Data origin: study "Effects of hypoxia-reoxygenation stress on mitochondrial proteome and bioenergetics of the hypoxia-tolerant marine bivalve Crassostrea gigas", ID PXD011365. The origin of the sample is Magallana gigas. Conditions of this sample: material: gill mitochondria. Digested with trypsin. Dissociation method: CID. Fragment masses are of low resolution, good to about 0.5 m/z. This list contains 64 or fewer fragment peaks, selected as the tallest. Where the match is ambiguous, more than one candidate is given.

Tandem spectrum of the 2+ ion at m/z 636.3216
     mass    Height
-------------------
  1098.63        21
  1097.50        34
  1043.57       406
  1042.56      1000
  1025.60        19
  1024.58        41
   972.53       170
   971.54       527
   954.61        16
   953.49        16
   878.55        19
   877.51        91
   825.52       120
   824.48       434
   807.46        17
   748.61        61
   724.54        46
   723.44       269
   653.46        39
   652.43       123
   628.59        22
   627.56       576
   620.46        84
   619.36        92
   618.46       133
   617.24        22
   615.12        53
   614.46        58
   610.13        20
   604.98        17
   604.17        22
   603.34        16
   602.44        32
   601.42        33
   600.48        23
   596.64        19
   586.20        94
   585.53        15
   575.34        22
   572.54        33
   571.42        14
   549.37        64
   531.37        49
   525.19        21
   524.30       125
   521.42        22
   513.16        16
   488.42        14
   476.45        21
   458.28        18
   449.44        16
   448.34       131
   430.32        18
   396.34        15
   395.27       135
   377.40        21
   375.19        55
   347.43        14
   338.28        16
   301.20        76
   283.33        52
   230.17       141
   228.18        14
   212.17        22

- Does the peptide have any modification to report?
  No, none.

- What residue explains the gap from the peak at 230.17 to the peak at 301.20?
  The difference is 71.03, which corresponds to alanine (A), residue mass 71.04.

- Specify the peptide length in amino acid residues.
  The peptide is 11 residues long.

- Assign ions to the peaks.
  1042.56	y_9
627.56	precursor-H2O++
971.54	y_8
824.48	y_7
1043.57	y_9 iso1
723.44	y_6
972.53	y_8 iso1
230.17	b_2
395.27	y_3
448.34	b_4
524.30	y_4
652.43	y_5
825.52	y_7 iso1
586.20	y_10++
877.51	b_8
620.46	b_6
301.20	b_3
549.37	b_5
748.61	b_7
283.33	b_3-H2O
531.37	b_5-H2O
724.54	y_6 iso1
1024.58	y_9-H2O
653.46	y_5 iso1
1097.50	b_10
521.42	a_5
212.17	b_2-H2O
525.19	y_4 iso1
1098.63	b_10 iso1
878.55	b_8 iso1
338.28	y_2
449.44	b_4 iso1
396.34	y_3 iso1

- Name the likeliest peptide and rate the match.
  TKAFTAQEGYR, 99%

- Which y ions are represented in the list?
  y2, y3, y4, y5, y6, y7, y8, y9 and y10.

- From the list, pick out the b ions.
  b2, b3, b4, b5, b6, b7, b8 and b10.